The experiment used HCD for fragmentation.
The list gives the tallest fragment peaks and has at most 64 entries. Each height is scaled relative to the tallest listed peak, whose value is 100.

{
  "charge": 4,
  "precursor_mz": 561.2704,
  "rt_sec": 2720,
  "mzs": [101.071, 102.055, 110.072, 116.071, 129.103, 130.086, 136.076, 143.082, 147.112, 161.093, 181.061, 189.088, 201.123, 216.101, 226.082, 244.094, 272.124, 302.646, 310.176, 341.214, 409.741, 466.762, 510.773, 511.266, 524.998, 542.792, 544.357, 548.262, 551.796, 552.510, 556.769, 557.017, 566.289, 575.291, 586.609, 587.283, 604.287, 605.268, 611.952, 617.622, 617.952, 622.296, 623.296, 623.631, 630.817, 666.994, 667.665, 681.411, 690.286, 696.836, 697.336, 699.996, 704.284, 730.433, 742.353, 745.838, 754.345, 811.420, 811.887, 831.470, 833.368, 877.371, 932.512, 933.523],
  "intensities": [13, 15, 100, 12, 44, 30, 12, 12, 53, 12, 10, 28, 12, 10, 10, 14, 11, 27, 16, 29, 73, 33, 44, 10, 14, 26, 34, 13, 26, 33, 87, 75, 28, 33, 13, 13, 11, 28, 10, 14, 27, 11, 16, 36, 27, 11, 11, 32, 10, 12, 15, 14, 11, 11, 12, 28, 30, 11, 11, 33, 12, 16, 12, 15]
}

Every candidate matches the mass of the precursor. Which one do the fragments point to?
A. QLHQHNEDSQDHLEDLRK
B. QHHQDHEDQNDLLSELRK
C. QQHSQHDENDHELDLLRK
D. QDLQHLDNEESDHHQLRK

The answer is QDLQHLDNEESDHHQLRK, option D. Matches among the b and y ions: 1 for A, 1 for B, 1 for C and 13 for D.

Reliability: high
Annotation: 110.072 imm. H, 556.769 prec-H2O++++, 557.017 prec-NH3++++, 409.741 y6++, 147.112 y1, 129.103 y1-H2O, 510.773 y8++, 544.357 y4, 575.291 y9++, 681.411 y5, 754.345 y12++, 130.086 y1-NH3, 341.214 y5++, 566.289 y9-H2O++, 605.268 b5-NH3, 745.838 y12-NH3++, 630.817 y10-H2O++, 302.646 b5-H2O++, 697.336 y11++ 13C, 102.055 imm. E, 244.094 b2, 101.071 a1, 586.609 y14+++, 696.836 y11++, 833.368 b7-NH3, 704.284 b12-NH3++, 666.994 y16+++, 622.296 b5, 604.287 b5-H2O, 226.082 b2-H2O, 216.101 a2